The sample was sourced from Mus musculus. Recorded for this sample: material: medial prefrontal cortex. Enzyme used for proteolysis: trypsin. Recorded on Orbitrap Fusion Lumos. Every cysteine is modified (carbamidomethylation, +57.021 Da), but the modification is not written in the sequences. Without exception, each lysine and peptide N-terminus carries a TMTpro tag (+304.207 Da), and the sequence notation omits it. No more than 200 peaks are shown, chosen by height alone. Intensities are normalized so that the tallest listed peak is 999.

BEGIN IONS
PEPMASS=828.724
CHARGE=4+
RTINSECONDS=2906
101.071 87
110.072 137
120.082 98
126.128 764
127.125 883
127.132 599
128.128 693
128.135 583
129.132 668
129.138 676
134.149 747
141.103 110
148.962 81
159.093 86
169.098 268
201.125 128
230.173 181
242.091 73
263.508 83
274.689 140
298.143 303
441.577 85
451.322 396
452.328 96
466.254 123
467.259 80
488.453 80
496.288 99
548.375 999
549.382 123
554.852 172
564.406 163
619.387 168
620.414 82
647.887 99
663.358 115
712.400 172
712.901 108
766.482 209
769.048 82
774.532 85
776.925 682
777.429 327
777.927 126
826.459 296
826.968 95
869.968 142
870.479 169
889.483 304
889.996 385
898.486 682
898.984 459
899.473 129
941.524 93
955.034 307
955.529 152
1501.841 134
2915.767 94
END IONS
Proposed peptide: KEEIEGEEVSGLIQPAEVFAPK
Est. probability: 99%
Modified residues: only the fixed ones | Formula: C131[13C]21H246N28[15N]6O46 | Cleavages seen: 11 of 21 | Species: Mus musculus | Order not shown by the fragments: K1-I4, E5-G6, I13-V18, F19-A20
Ions assigned: 101.07 imm Q, 120.08 imm F, 126.13 reporter, 127.13 reporter, 127.13 reporter, 128.13 reporter, 128.14 reporter, 129.13 reporter, 129.14 reporter, 134.15 reporter, 141.10 internal PA-CO, 169.10 internal PA, 274.69 y2^2, 298.14 internal PAE, 451.32 y1, 452.33 y1 M+1, 548.38 y2, 549.38 y2 M+1, 554.85 b4^2, 647.89 b6^2, 712.40 b7^2, 712.90 b7^2 M+1, 766.48 y4, 776.93 b8^2, 777.43 b8^2 M+1, 777.93 b8^2 M+2, 826.46 b9^2, 826.97 b9^2 M+1, 869.97 b10^2, 889.48 b11-H2O^2, 898.49 b11^2, 898.98 b11^2 M+1, 955.03 b12^2, 955.53 b12^2 M+1